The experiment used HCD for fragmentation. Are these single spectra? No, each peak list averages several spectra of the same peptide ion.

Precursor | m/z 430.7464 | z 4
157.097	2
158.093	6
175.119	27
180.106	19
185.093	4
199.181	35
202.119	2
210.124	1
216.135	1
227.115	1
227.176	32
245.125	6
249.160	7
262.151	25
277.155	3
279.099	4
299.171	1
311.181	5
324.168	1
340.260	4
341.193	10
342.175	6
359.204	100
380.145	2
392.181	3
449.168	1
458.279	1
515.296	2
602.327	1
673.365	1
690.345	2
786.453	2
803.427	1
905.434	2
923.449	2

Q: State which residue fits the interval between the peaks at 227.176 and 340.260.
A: With a residue mass of 113.084, leucine or isoleucine (L/I) matches the gap of 113.084.

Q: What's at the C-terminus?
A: The residue is arginine (R).

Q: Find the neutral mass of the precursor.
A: 1718.956 Da, from (m/z − 1.00728) × 4.

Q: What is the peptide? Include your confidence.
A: LLIYDTSKLASGVPSR (confident, 99%)

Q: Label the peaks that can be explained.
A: y1 (175.119); y2 (262.151); y3 (359.204); y3²⁺ (180.106); y5 (515.296); y6 (602.327); y7 (673.365); y8 (786.453); b2 (227.176); b3 (340.260); y1-NH3 (158.093); y2-NH3 (245.125); y3-H2O (341.193); y3-NH3 (342.175); a2 (199.181); internal-GV (157.097); internal-PS (185.093); internal-SK (216.135); internal-IY-CO (249.160); internal-IY (277.155); internal-YD (279.099); internal-YDT (380.145); internal-IYD (392.181)